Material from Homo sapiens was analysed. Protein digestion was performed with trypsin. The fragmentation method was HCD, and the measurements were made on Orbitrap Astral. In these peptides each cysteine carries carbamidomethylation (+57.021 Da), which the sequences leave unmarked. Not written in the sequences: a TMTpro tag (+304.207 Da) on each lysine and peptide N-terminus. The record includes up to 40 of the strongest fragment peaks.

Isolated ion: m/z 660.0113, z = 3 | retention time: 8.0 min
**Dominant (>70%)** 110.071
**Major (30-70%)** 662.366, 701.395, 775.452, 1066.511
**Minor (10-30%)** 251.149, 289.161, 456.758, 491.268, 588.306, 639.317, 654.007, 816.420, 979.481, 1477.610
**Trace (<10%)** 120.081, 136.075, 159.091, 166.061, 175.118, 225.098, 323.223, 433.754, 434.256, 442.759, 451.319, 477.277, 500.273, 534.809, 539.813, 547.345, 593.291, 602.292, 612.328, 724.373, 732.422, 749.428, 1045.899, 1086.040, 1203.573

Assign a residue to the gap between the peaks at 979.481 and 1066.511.
For a gap of 87.030, the match is serine (S), with residue mass 87.032.

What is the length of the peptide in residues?
Length: 14 residues.

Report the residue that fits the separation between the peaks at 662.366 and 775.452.
Gap of 113.086 observed, consistent with residue mass 113.084 for leucine or isoleucine (L/I).

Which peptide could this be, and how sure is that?
ELDLHSYDLGIENR (99%)

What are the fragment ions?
[(175.118, "y1"), (289.161, "y2"), (588.306, "y5"), (701.395, "y6"), (816.420, "y7"), (979.481, "y8"), (1066.511, "y9"), (1203.573, "y10"), (602.292, "y10++"), (434.256, "b1"), (547.345, "b2"), (662.366, "b3"), (775.452, "b4"), (456.758, "b5++"), (500.273, "b6++"), (639.317, "b8++"), (724.373, "b10++"), (593.291, "y10-H2O++"), (491.268, "b6-H2O++"), (654.007, "precursor-H2O+++"), (225.098, "HS internal"), (251.149, "LH internal"), (110.071, "immonium H"), (136.075, "immonium Y")]

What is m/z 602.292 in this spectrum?
m/z 602.292 = y10++; the last 10 residues (HSYDLGIENR), charge 2+.

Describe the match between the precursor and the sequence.
Against the calculated m/z of 660.0115, the error is -0.4 ppm.

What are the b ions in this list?
b1, b2, b3, b4, b5, b6, b8 and b10.

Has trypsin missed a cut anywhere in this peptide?
The peptide contains none.